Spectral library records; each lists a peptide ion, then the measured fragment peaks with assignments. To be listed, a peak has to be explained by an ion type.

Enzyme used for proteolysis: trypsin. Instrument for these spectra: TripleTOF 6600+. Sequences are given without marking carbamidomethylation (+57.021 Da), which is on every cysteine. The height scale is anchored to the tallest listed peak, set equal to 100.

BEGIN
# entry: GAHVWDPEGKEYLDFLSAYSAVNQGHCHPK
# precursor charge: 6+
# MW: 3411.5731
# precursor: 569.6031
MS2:
1. 1744.799 | 9 "b(15)"
2. 1597.733 | 50 "b(14)"
3. 1234.576 | 80 "y(11)"
4. 1076.513 | 11 "y(9)"
5. 977.436 | 19 "y(8)"
6. 964.463 | 11 "b(17)-NH3++"
7. 892.393 | 10 "b(8)"
8. 778.357 | 28 "y(14)++"
9. 735.339 | 38 "y(6)"
10. 734.839 | 13 "y(13)++"
11. 699.333 | 20 "y(12)++"
12. 685.318 | 12 "b(12)++"
13. 666.295 | 62 "b(6)"
14. 574.277 | 33 "y(10)++"
15. 541.260 | 24 "y(4)"
16. 489.221 | 22 "y(8)++"
17. 381.219 | 11 "y(3)"
18. 365.192 | 28 "b(4)"
19. 337.199 | 7 "a(4)"
20. 322.139 | 7 "SAY internal"
21. 266.127 | 28 "b(3)"
22. 263.103 | 7 "DF internal"
23. 258.143 | 7 "KE internal"
24. 244.166 | 26 "y(2)"
25. 159.077 | 16 "SA internal"
26. 136.075 | 100 "imm Y"
27. 129.101 | 13 "y(1)-H2O"
28. 120.079 | 53 "imm F"
END
Chance of being right: 0.99

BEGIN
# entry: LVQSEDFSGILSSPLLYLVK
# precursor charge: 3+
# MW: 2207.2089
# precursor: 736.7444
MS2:
1. 1389.831 | 3 "y(13)"
2. 1259.621 | 3 "b(12)-NH3"
3. 1132.699 | 36 "y(10)"
4. 1114.707 | 3 "y(10)-H2O"
5. 1076.527 | 4 "b(10)"
6. 1058.514 | 9 "b(10)-H2O"
7. 1019.615 | 100 "y(9)"
8. 963.446 | 40 "b(9)"
9. 945.428 | 22 "b(9)-H2O"
10. 932.585 | 32 "y(8)"
11. 888.418 | 4 "b(8)-H2O"
12. 845.551 | 61 "y(7)"
13. 819.397 | 8 "b(7)"
14. 801.367 | 3 "b(7)-H2O"
15. 635.404 | 3 "y(5)"
16. 522.329 | 9 "y(4)"
17. 466.795 | 3 "y(8)++"
18. 457.783 | 4 "y(8)-H2O++"
19. 428.253 | 4 "b(4)"
20. 359.266 | 5 "y(3)"
21. 341.216 | 10 "b(3)"
22. 246.183 | 5 "y(2)"
23. 227.174 | 3 "IL internal"
24. 213.161 | 7 "b(2)"
25. 211.145 | 5 "PL internal"
26. 185.163 | 15 "a(2)"
27. 183.148 | 3 "PL-CO internal"
28. 147.116 | 5 "y(1)"
29. 120.078 | 4 "imm F"
30. 101.070 | 4 "imm Q"
END
Chance of being right: 0.99

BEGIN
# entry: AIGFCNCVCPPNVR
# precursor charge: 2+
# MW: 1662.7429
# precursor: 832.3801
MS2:
1. 1489.665 | 8 "b(13)"
2. 1479.625 | 18 "y(12)"
3. 1422.614 | 8 "y(11)"
4. 1275.539 | 45 "y(10)"
5. 1179.490 | 9 "b(10)"
6. 1115.510 | 27 "y(9)"
7. 1082.427 | 36 "b(9)"
8. 742.373 | 18 "y(6)"
9. 582.334 | 100 "y(5)"
10. 242.151 | 18 "b(3)"
11. 120.080 | 36 "imm F"
END
Chance of being right: 0.99

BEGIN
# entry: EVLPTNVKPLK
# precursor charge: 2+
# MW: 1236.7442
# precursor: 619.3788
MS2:
1. 1237.748 | 73 "prec"
2. 1091.645 | 2 "b(10)"
3. 1009.635 | 29 "y(9)"
4. 896.555 | 100 "y(8)"
5. 881.512 | 1 "b(8)"
6. 878.546 | 3 "y(8)-H2O"
7. 799.493 | 2 "y(7)"
8. 753.416 | 2 "b(7)"
9. 735.393 | 2 "b(7)-H2O"
10. 654.353 | 1 "b(6)"
11. 540.310 | 3 "b(5)"
12. 485.341 | 3 "y(4)"
13. 357.245 | 6 "y(3)"
14. 342.202 | 17 "b(3)"
15. 324.187 | 6 "b(3)-H2O"
16. 314.204 | 2 "a(3)"
17. 229.117 | 25 "b(2)"
18. 201.123 | 10 "a(2)"
19. 199.108 | 1 "PT internal"
20. 147.111 | 5 "y(1)"
END
Chance of being right: 0.99